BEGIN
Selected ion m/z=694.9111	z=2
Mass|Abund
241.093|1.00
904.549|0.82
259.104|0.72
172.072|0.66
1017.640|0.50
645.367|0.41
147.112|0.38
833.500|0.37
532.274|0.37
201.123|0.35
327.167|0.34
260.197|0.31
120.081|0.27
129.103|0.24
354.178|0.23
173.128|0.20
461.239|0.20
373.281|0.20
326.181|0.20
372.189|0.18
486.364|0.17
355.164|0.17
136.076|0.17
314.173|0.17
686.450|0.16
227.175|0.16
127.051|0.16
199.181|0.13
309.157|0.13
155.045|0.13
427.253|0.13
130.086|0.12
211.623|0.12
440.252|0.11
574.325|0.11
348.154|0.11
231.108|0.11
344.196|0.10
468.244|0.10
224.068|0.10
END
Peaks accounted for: 120.081: immonium F | 129.103: y1-H2O+ | 130.086: y1-NH3+ | 147.112: y1+ | 155.045: b2-NH3+ | 172.072: b2+ | 173.128: int(SL-CO) | 199.181: int(LL-CO) | 201.123: int(SL) | 227.175: int(LL) | 231.108: a3+ | 241.093: b3-H2O+ | 259.104: b3+ | 260.197: y2+ | 314.173: int(AEL) | 344.196: a4+ | 348.154: int(FAE) | 354.178: b4-H2O+ | 355.164: b4-NH3+ | 372.189: b4+ | 373.281: y3+ | 427.253: int(AELI) | 461.239: int(FAEL) | 468.244: b5-NH3+ | 486.364: y4+ | 686.450: y6+ | 833.500: y7+ | 904.549: y8+ | 1017.640: y9+
Proposed peptides:
1. GNSLLAFAELIIK: 99%
Calculated mass: 1387.8075 Da | Cleavages seen: 10 of 12 | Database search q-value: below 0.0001 | Organism: Bacillus subtilis | Measured neutral mass: 1387.808 Da | Order not fixed by the main ion series: G1-N2, A8-E9

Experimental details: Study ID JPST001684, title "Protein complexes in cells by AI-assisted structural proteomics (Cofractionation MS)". The sample was sourced from Bacillus subtilis subsp. subtilis str. 168. Experimental condition: strain: 168. The peptides result from digestion with trypsin. The instrument was Q Exactive.